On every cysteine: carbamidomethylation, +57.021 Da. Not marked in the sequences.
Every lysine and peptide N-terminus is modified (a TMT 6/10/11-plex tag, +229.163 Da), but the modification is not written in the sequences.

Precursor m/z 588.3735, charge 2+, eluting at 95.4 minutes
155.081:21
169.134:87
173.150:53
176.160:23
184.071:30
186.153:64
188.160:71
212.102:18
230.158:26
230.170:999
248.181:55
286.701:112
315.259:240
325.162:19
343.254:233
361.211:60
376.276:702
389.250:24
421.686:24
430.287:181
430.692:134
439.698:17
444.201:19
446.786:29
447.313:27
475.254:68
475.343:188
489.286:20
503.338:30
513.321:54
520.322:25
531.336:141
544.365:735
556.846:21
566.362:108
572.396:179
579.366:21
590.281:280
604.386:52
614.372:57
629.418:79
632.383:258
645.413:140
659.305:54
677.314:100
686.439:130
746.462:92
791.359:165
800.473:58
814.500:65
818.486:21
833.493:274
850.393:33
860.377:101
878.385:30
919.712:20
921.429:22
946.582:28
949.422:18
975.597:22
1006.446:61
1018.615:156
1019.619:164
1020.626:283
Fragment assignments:
mz,ion
376.276,y1 +K
447.313,y2 +A
544.365,y3 +P
645.413,y4 +T
746.462,y5 +T
833.493,y6 +S
343.254,b1 +I
430.287,b2 +S
531.336,b3 +T
632.383,b4 +T
800.473,b6 +PA
513.321,b3-H2O
614.372,b4-H2O
315.259,a1
503.338,a3
604.386,a4
579.366,precursor-H2O^2
230.170,tag ion
Peptide: ISTTPAK
Match confidence: 99%
Close rivals: none close
Theoretical neutral mass: 1174.7327 Da | Matched intensity: 56% | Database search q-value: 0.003 | Protein match: Integrin beta-1 (ITGB1, P05556) | Protein's organism: Homo sapiens | Termini: one end was not made by the enzyme

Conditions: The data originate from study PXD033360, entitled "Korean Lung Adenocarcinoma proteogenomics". Organism(s): Homo sapiens. The sample: material: lung tissue; clinical group: never-smoker lung adenocarcinoma without EGFR or ALK alteration; extract: tryptic peptides, high-pH reversed-phase fraction, global proteome; fraction: 10. The sample was digested using trypsin. Spectra from Q Exactive, fragmentation method HCD.